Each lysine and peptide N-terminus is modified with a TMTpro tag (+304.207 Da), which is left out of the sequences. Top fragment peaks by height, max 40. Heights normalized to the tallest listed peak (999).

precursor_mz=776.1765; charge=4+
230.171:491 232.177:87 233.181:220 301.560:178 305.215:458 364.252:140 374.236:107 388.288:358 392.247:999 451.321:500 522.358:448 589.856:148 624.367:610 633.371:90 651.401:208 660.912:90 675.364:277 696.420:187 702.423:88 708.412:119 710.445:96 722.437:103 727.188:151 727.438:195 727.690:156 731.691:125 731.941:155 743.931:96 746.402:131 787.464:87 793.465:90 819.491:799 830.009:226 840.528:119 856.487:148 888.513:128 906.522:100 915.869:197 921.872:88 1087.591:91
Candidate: SPGEAKS[Phospho]PAAVKS[Phospho]PAEAK
Probability correct: 0.99
Other contenders: none
Chemical formula: C106[13C]28H227N25[15N]8O44P2 | Calculated mass: 3100.6717 Da | Precursor error: +1.7 ppm | Explained intensity: 63% | From protein: Neurofilament heavy polypeptide (Nefh, P19246) | Neutral mass: 3100.677 Da
Matched peaks:
392.25	b1
819.49	y5
624.37	b7-H3PO4^2+
451.32	y1
305.22	whole tag
522.36	y2
675.36	b4
830.01	y11-H3PO4^2+
651.40	y3
589.86	b6^2+
364.25	a1
746.40	b5
888.51	y6-H3PO4
708.41	b9-H3PO4^2+
722.44	y4
743.93	b10-H3PO4^2+
710.45	y8-H3PO4^2+
793.47	b11-H3PO4^2+
660.91	y7-H3PO4^2+
787.46	int PGEAK

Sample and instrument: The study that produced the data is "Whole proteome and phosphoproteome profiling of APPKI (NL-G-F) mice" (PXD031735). The sample material stems from Mus musculus. Digestion was done with trypsin. The fragmentation method was HCD, and the measurements were made on Q Exactive HF.